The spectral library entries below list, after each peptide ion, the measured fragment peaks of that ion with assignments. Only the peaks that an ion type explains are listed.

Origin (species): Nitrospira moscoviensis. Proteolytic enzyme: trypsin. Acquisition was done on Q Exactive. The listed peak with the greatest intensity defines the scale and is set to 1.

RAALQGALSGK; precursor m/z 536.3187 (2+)
<84.045, 0.04> "Imm-Q-NH3"
<84.082, 0.82> "Imm-K-NH3"
<86.097, 0.78> "Imm-L/I"
<101.108, 0.09> "Imm-K"
<112.088, 0.04> "Imm-R-NH3"
<129.103, 1.00> "y1-H2O"
<130.087, 0.43> "y1-NH3"
<147.113, 0.71> "y1"
<186.124, 0.23> "y2-H2O"
<187.108, 0.08> "y2-NH3"
<201.124, 0.05> "int LS"
<204.135, 0.77> "y2"
<270.666, 0.06> "b5²⁺"
<273.156, 0.07> "y3-H2O"
<291.167, 0.70> "y3"
<334.696, 0.08> "b7²⁺"
<404.250, 0.13> "y4"
<412.264, 0.06> "b4"
<527.315, 0.06> "prec-H2O²⁺"
<527.809, 0.10> "prec-NH3²⁺"
<532.312, 0.07> "y6"
<540.326, 0.10> "b5"
<597.349, 0.30> "b6"
<640.391, 0.21> "a7"
<651.362, 0.07> "b7-NH3"
<668.386, 0.50> "b7"
<753.475, 0.42> "a8"
<781.470, 0.26> "b8"
<840.508, 0.16> "a9"
<868.503, 0.16> "b9"
<897.529, 0.07> "a10"
<925.521, 0.13> "b10"
Posterior probability: 99%

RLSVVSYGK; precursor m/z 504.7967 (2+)
<72.082, 0.51> "Imm-V"
<84.082, 0.79> "Imm-K-NH3"
<86.097, 0.44> "Imm-L/I"
<101.108, 0.07> "Imm-K"
<112.087, 0.04> "Imm-R-NH3"
<129.103, 1.00> "y1-H2O"
<130.087, 0.50> "y1-NH3"
<136.076, 0.91> "Imm-Y"
<147.113, 0.55> "y1"
<186.124, 0.24> "y2-H2O"
<187.108, 0.10> "y2-NH3"
<204.135, 0.80> "y2"
<223.108, 0.05> "int SY-CO"
<251.102, 0.04> "int SY"
<321.702, 0.04> "b6²⁺"
<367.199, 0.14> "y3"
<373.210, 0.04> "int SVVS"
<428.298, 0.07> "a4"
<439.269, 0.03> "b4-NH3"
<454.230, 0.10> "y4"
<456.294, 0.17> "b4"
<496.286, 0.03> "prec-NH3²⁺"
<527.368, 0.13> "a5"
<555.362, 0.20> "b5"
<614.401, 0.09> "a6"
<624.385, 0.15> "b6-H2O"
<642.394, 0.36> "b6"
<777.463, 0.33> "a7"
<805.457, 0.11> "b7"
<834.484, 0.08> "a8"
<862.481, 0.11> "b8"
Posterior probability: 99%